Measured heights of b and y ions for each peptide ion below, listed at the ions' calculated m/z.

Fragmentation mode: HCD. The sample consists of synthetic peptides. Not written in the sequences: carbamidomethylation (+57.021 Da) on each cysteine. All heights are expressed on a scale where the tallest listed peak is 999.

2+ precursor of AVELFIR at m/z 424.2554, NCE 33
171.113 535 b2
175.119 794 y1
288.203 189 y2
300.155 105 b3
435.271 480 y3
548.355 516 y4
677.398 999 y5
776.466 72 y6

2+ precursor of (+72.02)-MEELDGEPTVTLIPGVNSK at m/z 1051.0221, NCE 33
147.113 12 y1
234.145 16 y2
348.188 68 y3
447.256 19 y4
504.278 28 y5
601.330 999 y6
714.414 114 y7
827.499 24 y8
928.546 64 y9
1027.615 12 y10
1225.715 241 y12
1411.779 28 y14
1526.806 15 y15

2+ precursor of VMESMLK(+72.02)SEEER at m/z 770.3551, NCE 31
175.119 450 y1
231.116 734 b2
304.162 253 y2
360.159 200 b3
433.204 108 y3
447.191 185 b4
481.743 36 y7(2+)
554.257 18 b9(2+)
562.247 126 y4
578.231 22 b5
649.279 999 y5
655.301 101 y10(2+)
849.395 795 y6
962.479 615 y7
978.463 60 b8
1093.519 249 y8
1180.551 615 y9
1309.594 768 y10
1440.635 45 y11

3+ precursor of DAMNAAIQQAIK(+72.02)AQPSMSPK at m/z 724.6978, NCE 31
147.113 999 y1
166.102 7 y3(2+)
187.071 605 b2
244.166 598 y2
318.112 88 b3
323.665 75 y6(2+)
331.198 898 y3
432.155 108 b4
462.238 98 y4
503.192 223 b5
574.229 133 b6
579.813 27 y10(2+)
615.332 64 y11(2+)
646.323 752 y6
664.337 47 b12(2+)
679.361 123 y12(2+)
687.313 121 b7
743.390 60 y13(2+)
774.381 420 y7
799.932 120 y14(2+)
812.412 153 b15(2+)
815.372 83 b8
835.451 16 y15(2+)
845.419 719 y8
855.928 197 b16(2+)
1014.467 113 b10
1045.535 299 y9
1127.551 62 b11
1158.619 152 y10
1229.656 162 y11
1485.773 65 y13

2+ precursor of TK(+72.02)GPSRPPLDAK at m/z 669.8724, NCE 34
147.113 202 y1
218.150 401 y2
302.171 266 b2
333.177 65 y3
359.193 134 b3
398.719 20 b7(2+)
456.245 24 b4
490.780 31 y9(2+)
519.291 81 y10(2+)
543.314 14 y5
561.301 50 b10(2+)
619.349 120 y11(2+)
640.366 157 y6
699.378 114 b6
796.468 18 y7
883.500 20 y8
980.552 202 y9
1006.568 76 b9
1037.574 999 y10
1121.595 659 b10
1192.632 108 b11
1237.690 23 y11

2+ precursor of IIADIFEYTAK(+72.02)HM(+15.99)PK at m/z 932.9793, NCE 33
147.113 434 y1
227.175 975 b2
244.166 280 y2
298.213 360 b3
391.201 314 y3
413.239 999 b4
528.260 365 y4
1063.524 363 y8
1339.635 393 y10

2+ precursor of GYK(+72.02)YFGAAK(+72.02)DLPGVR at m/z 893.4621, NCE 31
175.119 237 y1
221.092 131 b2
331.209 26 y3
421.208 999 b3
428.262 804 y4
541.346 436 y5
584.271 78 b4
601.830 9 y11(2+)
656.373 168 y6
731.340 5 b5
783.420 11 y13(2+)
788.361 15 b6
856.489 210 y7
859.398 49 b7
927.526 291 y8
930.436 12 b8
998.563 188 y9
1055.584 774 y10
1202.653 711 y11
1358.663 4 b11
1365.716 526 y12
1565.832 39 y13

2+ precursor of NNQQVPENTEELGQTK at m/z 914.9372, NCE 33
229.093 106 b2
248.160 20 y2
357.152 209 b3
433.241 102 y4
485.210 194 b4
546.325 97 y5
584.279 78 b5
623.302 36 y11(2+)
675.367 78 y6
804.410 49 y7
905.457 42 y8
1019.500 65 y9
1245.596 999 y11
1344.664 121 y12

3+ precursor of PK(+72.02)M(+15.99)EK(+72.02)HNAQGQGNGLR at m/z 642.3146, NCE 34
175.119 999 y1
298.176 659 b2
516.289 522 y5
701.369 731 y7
829.427 537 y8
900.465 450 y9

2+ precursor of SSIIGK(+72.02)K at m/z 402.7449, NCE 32
147.113 256 y1
175.071 283 b2
259.171 13 y4(2+)
288.155 144 b3
315.713 56 y5(2+)
347.229 231 y2
359.229 8 y6(2+)
401.239 17 b4
404.250 924 y3
458.261 2 b5
517.334 999 y4
630.419 388 y5
717.451 79 y6